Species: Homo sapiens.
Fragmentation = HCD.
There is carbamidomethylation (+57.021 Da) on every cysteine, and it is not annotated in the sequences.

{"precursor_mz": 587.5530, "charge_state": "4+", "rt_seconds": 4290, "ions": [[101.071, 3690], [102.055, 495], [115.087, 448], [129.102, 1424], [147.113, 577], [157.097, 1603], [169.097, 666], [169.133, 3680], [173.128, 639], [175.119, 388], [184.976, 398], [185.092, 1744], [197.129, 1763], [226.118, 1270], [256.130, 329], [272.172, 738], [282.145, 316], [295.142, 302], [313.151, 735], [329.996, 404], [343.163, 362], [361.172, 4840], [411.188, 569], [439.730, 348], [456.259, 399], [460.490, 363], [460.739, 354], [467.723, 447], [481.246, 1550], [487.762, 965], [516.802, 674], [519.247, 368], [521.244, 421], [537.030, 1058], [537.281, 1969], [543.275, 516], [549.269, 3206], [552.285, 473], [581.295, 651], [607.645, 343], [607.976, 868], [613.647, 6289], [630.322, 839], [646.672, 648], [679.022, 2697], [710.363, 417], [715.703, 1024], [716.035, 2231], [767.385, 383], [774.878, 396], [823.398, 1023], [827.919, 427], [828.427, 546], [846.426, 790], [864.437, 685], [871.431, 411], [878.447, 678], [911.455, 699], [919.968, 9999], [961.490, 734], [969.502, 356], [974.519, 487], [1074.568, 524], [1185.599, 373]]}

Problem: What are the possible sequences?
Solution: SPQPVPSPRPQSQPPHSSPSPR (high, 99%)

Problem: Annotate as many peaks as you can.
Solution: y1 at 175.12, y2 at 272.17, y4 at 456.26, y6 at 630.32, y7 at 767.39, y8 at 864.44, y9 at 961.49, y9++ at 481.25, y15++ at 827.92, y15+++ at 552.29, y16+++ at 581.30, y17++ at 919.97, y17+++ at 613.65, y18++ at 969.50, y18+++ at 646.67, y19+++ at 679.02, b2 at 185.09, b3 at 313.15, y8-H2O at 846.43, y17-NH3++ at 911.46, b3-H2O at 295.14, a2 at 157.10, internal-PV-CO at 169.13, internal-PV at 197.13, internal-PQ at 226.12, internal-PSP at 282.15, immonium Q at 101.07, y15++ isotope at 828.43

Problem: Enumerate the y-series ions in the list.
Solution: y1, y2, y4, y6, y7, y8, y9, y15, y16, y17, y18 and y19.

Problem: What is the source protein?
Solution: Histone acetyltransferase p300 (EP300, Q09472), residues 2309 to 2330.